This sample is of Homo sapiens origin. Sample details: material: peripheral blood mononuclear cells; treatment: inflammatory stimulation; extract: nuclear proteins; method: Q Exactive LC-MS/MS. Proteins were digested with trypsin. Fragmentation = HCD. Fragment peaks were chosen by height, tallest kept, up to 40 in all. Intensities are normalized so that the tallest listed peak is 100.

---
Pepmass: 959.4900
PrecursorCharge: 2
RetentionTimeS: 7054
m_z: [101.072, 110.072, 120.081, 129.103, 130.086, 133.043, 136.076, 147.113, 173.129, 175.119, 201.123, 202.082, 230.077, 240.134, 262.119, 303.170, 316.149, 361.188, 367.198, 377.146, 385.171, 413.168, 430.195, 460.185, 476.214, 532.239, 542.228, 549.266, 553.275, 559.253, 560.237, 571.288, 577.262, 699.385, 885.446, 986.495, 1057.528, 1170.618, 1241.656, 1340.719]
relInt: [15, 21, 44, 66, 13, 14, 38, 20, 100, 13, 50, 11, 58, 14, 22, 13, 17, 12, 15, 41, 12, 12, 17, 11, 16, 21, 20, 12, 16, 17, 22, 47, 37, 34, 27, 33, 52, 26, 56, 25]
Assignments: y1 +K = 147.113, y3 +GY = 367.198, y5 +GF = 571.288, y6 +K = 699.385, y8 +GE = 885.446, y9 +T = 986.495, y10 +A = 1057.528, y11 +L = 1170.618, y12 +A = 1241.656, y13 +V = 1340.719, b2 +TV = 201.123, b3 +D = 316.149, b4 +N = 430.195, b5 +F = 577.262, y1-H2O = 129.103, y1-NH3 = 130.086, b4-NH3 = 413.168, b5-H2O = 559.253, b5-NH3 = 560.237, a2 = 173.129, a5 = 549.266, internal DN-CO = 202.082, internal DN = 230.077, internal NF = 262.119, internal NFV = 361.188, internal DNF = 377.146, internal VDNF = 476.214, Imm-F = 120.081, Imm-Y = 136.076
Candidate sequences:
1. TVDNFVALATGEKGFGYK as its M+1 isotope	0.90
Mods: none; Theoretical neutral mass: 1915.9680 Da; Explained intensity: 85%; Organism: Homo sapiens; Stretches of unproven order: T1-V2, G11-E12, G14-F15, G16-Y17